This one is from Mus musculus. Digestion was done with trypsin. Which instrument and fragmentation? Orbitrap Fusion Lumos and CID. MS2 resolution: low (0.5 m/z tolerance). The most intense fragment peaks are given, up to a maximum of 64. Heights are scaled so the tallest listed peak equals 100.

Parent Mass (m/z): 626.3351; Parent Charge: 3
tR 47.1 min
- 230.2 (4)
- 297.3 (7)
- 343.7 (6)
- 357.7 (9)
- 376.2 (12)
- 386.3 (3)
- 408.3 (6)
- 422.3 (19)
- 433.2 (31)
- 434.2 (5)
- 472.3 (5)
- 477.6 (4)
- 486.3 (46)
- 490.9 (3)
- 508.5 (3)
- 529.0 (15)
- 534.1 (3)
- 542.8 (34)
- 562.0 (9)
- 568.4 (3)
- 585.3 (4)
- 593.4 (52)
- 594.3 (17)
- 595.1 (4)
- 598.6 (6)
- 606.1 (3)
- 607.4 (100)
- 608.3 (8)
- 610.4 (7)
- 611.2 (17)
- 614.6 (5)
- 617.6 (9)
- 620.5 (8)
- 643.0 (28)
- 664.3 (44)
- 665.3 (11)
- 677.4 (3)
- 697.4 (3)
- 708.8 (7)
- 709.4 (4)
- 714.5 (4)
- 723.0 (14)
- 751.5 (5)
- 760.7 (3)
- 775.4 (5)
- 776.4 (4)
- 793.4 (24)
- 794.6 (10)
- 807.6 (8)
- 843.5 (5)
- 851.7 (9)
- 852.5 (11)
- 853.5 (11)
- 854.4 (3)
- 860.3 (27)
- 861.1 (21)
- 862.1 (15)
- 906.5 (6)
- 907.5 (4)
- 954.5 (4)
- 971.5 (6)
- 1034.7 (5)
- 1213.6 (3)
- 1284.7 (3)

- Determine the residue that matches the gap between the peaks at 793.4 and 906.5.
  Gap: 113.1 | Match: leucine or isoleucine (L/I) | Residue mass: 113.1

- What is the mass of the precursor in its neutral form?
  1875.983 Da; that is (m/z − 1.00728) times 3.

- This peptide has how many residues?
  12 residues.

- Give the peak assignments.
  {"376.2": "y(1)", "433.2": "y(2)", "593.4": "y(3)", "297.3": "y(3)^2", "664.3": "y(4)", "793.4": "y(5)", "906.5": "y(6)", "386.3": "b(1)", "585.3": "b(3)", "714.5": "b(4)", "357.7": "b(4)^2", "843.5": "b(5)", "422.3": "b(5)^2", "971.5": "b(6)", "542.8": "b(7)^2", "1213.6": "b(8)", "607.4": "b(8)^2", "1284.7": "b(9)", "643.0": "b(9)^2", "723.0": "b(10)^2", "751.5": "b(11)^2", "775.4": "y(5)-18", "568.4": "b(3)-17", "697.4": "b(4)-17", "954.5": "b(6)-17", "486.3": "a(2) or b(6)^2", "620.5": "parent-18^3", "434.2": "y(2) M+1", "594.3": "y(3) M+1", "665.3": "y(4) M+1", "794.6": "y(5) M+1", "907.5": "y(6) M+1"}

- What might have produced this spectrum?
  1) (+229.16)-RQAEEQLEAC(+57.02)GK(+229.16) (firm, 99%)

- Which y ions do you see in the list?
  y1, y2, y3, y4, y5 and y6.

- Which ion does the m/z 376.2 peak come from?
  Peak m/z 376.2 -> y(1): the last residue (K), charge 1+.